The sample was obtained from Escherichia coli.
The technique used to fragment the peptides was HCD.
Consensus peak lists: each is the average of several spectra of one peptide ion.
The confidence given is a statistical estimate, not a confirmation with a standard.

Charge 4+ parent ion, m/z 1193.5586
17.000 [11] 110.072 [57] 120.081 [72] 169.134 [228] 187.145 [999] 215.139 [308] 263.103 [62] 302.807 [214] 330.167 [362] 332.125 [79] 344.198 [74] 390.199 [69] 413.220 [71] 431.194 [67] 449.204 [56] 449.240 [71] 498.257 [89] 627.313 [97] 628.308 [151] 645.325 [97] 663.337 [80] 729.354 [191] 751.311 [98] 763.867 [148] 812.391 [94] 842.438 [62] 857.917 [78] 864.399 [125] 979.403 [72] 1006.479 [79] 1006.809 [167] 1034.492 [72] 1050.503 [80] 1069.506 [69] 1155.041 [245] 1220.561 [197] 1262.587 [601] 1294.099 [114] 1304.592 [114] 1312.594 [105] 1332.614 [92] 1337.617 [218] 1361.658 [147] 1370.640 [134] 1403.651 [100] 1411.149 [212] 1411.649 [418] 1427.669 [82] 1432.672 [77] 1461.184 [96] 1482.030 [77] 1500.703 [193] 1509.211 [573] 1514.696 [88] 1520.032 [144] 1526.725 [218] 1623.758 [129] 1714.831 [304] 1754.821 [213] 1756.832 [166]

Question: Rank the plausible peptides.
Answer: TIDFSVLAQQHGDNPMPVFSFMGNASQHPQQVPC(cam)YITHTNEK
How sure: confident
Other possibilities: none found

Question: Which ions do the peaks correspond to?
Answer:
m/z 187.145: a(2)
m/z 1262.587: y(10)
m/z 1509.211: y(26)(2+)
m/z 1411.649: y(24)(2+) isotope
m/z 330.167: b(3)
m/z 215.139: b(2)
m/z 1714.831: y(14)
m/z 1155.041: y(20)(2+)
m/z 1526.725: b(14)
m/z 1337.617: y(23)(2+)
m/z 1754.821: b(16)
m/z 1411.149: y(24)(2+)
m/z 1220.561: y(21)(2+)
m/z 1500.703: y(26)-NH3(2+)
m/z 729.354: y(6)
m/z 1006.809: y(26)(3+) isotope
m/z 628.308: y(5)
m/z 763.867: b(14)(2+)
m/z 1361.658: y(11)
m/z 1294.099: y(22)(2+)
m/z 645.325: b(6)-H2O
m/z 812.391: b(15)(2+)
m/z 1332.614: y(35)(3+)
m/z 1427.669: b(38)(3+)
m/z 663.337: b(6)
m/z 1006.479: y(26)(3+)
m/z 857.917: y(14)(2+)
m/z 344.198: internal PVF
m/z 120.081: imm(F)
m/z 390.199: y(3)
m/z 1069.506: y(18)(2+)
m/z 263.103: internal DF
m/z 842.438: y(7)
m/z 110.072: imm(H)
m/z 449.204: internal DFSV

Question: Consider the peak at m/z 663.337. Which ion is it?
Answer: It is b(6) at m/z 663.337: the first 6 residues (TIDFSV), charge 1+.

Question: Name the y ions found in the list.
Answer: y3, y5, y6, y7, y10, y11, y14, y18, y20, y21, y22, y23, y24, y26 and y35.

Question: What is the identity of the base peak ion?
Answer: m/z 187.145 represents a(2), namely the first 2 residues (TI), charge 1+, minus CO.